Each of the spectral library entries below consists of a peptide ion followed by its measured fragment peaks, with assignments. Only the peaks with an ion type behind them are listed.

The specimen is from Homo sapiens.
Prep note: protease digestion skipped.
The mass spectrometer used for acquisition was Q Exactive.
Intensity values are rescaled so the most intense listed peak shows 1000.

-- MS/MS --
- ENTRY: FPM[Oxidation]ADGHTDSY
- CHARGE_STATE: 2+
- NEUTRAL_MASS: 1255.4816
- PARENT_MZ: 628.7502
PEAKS
136.076;74 imm(Y)
182.080;149 y1
189.087;27 internal-TD-CO
217.081;65 internal-TD
217.134;192 a2
245.095;74 internal-PM[Oxidation]
245.129;102 b2
269.113;163 y2
381.152;36 internal-ADGH
386.659;76 b7++
411.162;40 internal-DGHT
538.211;83 b10++
596.750;80 prec-CH4SO++
625.242;56 internal-PM[Oxidation]ADGH
679.271;160 y6
772.303;87 b7
794.302;94 y7
847.320;70 y8-H2O
865.333;293 y8
873.357;63 b8
948.367;290 y9-CH4SO
988.379;177 b9
994.364;104 y9-H2O
1012.370;260 y9
1091.405;459 y10-H2O
1109.425;1000 y10
Certainty: firm, 99%

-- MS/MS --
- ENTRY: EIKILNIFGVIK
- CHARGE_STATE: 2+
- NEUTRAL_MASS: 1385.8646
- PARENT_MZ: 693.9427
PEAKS
120.079;155 imm(F)
129.102;631 y1-H2O
130.087;45 y1-NH3
147.112;119 y1
215.139;181 a2
228.134;33 internal-LN
242.186;49 y2-H2O
243.134;26 b2
260.197;116 y2
304.165;24 internal-FGV
341.219;24 internal-ILN
353.217;49 b3-H2O
371.228;42 b3
416.286;86 y4
432.221;23 internal-NIFG
452.288;27 y8++
466.303;229 b4-H2O
484.313;156 b4
563.357;185 y5
579.389;38 b5-H2O
597.400;24 b5
676.447;101 y6
790.481;385 y7
806.516;43 b7-H2O
903.567;1000 y8
1016.644;634 y9
1028.609;47 b9
1109.683;40 b10-H2O
1110.667;37 b10-NH3
1144.745;568 y10
Certainty: firm, 99%

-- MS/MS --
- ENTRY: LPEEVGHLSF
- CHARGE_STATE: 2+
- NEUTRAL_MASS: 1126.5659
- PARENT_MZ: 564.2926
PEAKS
166.086;403 y1
183.149;264 a2
211.144;172 b2
253.119;170 y2
356.145;68 internal-PEE
481.750;58 b9++
560.281;90 y5
649.293;313 internal-PEEVGH
762.378;742 b7
788.392;102 y7
899.421;123 y8-H2O
917.431;375 y8
996.477;175 y9-H2O
1014.485;1000 y9
Certainty: firm, 99%

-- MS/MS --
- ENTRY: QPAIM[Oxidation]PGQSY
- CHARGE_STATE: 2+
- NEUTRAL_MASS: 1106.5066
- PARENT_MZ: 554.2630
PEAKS
136.076;767 imm(Y)
155.082;70 internal-PG
182.081;1000 y1
198.087;59 internal-QS-H2O
208.108;62 b2-H2O
209.092;175 b2-NH3
216.098;54 internal-QS
245.096;49 internal-M[Oxidation]P
251.103;143 y2-H2O
269.113;899 y2
273.120;41 internal-GQS
279.143;131 b3-H2O
283.140;479 internal-PGQ
297.156;58 b3
332.163;228 internal-AIM[Oxidation]
370.172;301 internal-PGQS
379.161;97 y3-H2O
392.230;201 b4-H2O
393.213;722 b4-NH3
410.240;52 b4
429.217;113 internal-PAIM[Oxidation]
430.175;109 internal-M[Oxidation]PGQ
493.277;72 b5-CH4SO
533.236;168 y5-H2O
534.220;249 y5-NH3
539.264;954 b5-H2O
540.251;859 b5-NH3
551.246;331 y5
557.275;461 b5
647.350;44 b7-CH4SO
680.271;63 y6-H2O
693.338;295 b7-H2O
694.328;114 b7-NH3
711.350;225 b7
775.414;96 b8-CH4SO
811.358;41 y7
821.403;244 b8-H2O
839.407;187 b8
908.425;147 b9-H2O
Certainty: firm, 99%